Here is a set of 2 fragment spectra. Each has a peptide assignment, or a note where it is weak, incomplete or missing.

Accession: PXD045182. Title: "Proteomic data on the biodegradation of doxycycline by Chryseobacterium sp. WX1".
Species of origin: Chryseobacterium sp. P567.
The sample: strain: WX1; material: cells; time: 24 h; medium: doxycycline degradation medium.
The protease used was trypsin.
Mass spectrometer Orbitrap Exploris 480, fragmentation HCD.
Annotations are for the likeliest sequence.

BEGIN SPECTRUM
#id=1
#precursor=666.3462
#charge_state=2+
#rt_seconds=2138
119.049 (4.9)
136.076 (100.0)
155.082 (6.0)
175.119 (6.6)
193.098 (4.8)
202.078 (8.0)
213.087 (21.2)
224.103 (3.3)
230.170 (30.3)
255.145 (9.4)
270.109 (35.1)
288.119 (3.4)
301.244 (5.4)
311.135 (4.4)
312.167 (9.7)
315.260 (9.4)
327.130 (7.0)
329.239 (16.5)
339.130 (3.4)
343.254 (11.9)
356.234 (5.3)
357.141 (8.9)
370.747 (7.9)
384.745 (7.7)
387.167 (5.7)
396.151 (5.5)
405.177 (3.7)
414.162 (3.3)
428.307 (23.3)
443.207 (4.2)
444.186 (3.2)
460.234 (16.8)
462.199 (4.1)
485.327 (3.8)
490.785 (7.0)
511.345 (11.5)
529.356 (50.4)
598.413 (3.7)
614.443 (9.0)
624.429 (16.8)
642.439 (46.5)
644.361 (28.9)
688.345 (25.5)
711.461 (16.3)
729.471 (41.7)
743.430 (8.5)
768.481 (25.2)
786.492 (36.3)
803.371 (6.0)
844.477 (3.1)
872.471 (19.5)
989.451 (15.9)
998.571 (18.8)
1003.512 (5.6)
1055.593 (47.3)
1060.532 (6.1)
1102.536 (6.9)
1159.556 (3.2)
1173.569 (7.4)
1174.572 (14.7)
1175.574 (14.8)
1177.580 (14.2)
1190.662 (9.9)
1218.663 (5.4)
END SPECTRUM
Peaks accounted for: y1 +R = 175.119, y4 +MGP = 460.234, y6 +VE = 688.345, y7 +D = 803.371, y8 +W = 989.451, b1 +[+229.1629]-I = 343.254, b3 +WD = 644.361, b4 +V = 743.430, b5 +E = 872.471, b6 +M = 1003.512, b7 +G = 1060.532, y2-NH3 = 255.145, y3-NH3 = 312.167, y4-NH3 = 443.207, a1 = 315.260, a5 = 844.477, tag ion = 230.170
Potential peptides:
1) [+229.1629]-IWDVEMGPR - 45%
2) [+229.1629]-LWDVEMGPR - 45%
These differ only by I and L, which have the same mass.

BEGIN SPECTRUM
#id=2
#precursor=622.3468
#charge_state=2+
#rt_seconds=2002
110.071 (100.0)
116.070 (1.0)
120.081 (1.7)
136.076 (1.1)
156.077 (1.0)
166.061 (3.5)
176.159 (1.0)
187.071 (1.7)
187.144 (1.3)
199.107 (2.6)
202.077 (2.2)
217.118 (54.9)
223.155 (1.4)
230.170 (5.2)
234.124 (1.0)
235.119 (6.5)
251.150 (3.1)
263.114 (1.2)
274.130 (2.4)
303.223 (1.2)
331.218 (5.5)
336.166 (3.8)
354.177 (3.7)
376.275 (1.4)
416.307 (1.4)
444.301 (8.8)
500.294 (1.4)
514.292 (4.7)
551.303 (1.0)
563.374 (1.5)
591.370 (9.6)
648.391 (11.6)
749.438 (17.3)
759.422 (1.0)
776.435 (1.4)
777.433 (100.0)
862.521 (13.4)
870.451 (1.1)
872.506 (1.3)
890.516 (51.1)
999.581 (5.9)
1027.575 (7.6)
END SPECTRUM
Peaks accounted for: y2 +PT = 217.118, y3 +H = 354.177, b1 +[+229.1629]-T = 331.218, b2 +L = 444.301, b3 +F = 591.370, b4 +G = 648.391, b5 +E = 777.433, b6 +I = 890.516, b7 +H = 1027.575, b7++ = 514.292, y2-H2O = 199.107, y3-H2O = 336.166, b5-H2O = 759.422, b6-H2O = 872.506, a1 = 303.223, a2 = 416.307, a3 = 563.374, a5 = 749.438, a6 = 862.521, a7 = 999.581, internal-GE = 187.071, internal-IH-CO = 223.155, internal-HP = 235.119, internal-IH = 251.150, immonium H = 110.071, immonium F = 120.081, tag ion = 230.170
Potential peptides:
1) [+229.1629]-TLFGEIHPT - 80%
2) [+229.1629]-TLFGELHPT - 20%
These differ only by I and L, which have the same mass.